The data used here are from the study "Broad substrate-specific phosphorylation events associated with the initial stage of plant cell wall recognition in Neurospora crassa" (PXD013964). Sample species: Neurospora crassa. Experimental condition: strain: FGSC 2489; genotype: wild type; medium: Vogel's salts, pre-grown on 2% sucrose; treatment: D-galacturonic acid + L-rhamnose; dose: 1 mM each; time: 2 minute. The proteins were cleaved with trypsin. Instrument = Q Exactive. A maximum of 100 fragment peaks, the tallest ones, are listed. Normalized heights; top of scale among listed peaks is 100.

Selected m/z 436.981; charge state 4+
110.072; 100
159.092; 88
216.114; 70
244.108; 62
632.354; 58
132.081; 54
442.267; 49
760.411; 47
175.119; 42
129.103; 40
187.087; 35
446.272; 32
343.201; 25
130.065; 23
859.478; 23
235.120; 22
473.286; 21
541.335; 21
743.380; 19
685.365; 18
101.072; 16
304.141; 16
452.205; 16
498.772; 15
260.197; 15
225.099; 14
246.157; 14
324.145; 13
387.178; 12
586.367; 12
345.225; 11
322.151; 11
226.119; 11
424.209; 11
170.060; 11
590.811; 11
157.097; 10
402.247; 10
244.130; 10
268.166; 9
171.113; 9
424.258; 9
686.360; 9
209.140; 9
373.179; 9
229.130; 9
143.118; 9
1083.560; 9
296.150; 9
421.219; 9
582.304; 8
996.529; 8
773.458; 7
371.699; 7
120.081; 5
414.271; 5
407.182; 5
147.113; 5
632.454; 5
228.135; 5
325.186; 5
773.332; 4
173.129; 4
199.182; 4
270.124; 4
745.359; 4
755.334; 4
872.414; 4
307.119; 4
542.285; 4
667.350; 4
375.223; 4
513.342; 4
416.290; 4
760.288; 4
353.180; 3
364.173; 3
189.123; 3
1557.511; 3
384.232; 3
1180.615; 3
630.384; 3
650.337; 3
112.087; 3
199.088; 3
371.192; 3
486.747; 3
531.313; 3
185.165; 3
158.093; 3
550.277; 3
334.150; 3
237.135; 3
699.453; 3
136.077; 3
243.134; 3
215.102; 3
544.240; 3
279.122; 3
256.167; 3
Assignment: IGAWHPSHVQWTVAR (0.99)
Formula: C81H117N25O19
Matched intensity: 44%
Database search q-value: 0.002
Protein's organism: Neurospora crassa
Measured neutral mass: 1743.895 Da
Termini: one end was not made by the enzyme
Order not shown by the fragments: I1-G2, A3-H5
Fragment ions: 110.072 imm. H | 159.092 imm. W | 632.354 y5 | 760.411 y6 | 175.119 y1 | 446.272 y4 | 859.478 y7 | 743.380 y6-NH3 | 101.072 imm. Q | 304.141 int HPS-H2O | 452.205 int GAWH | 498.772 y8++ | 246.157 y2 | 345.225 y3 | 322.151 int HPS | 590.811 y10++ | 171.113 b2 | 229.130 y2-NH3 | 143.118 a2 | 1083.560 y9 | 296.150 b8+++ | 421.219 int PSHV | 582.304 y10-NH3++ | 996.529 y8 | 371.699 y6-H2O++ | 542.285 y9++ | 1180.615 y10 | 650.337 y11-H2O++ | 112.087 imm. R-NH3 | 158.093 y1-NH3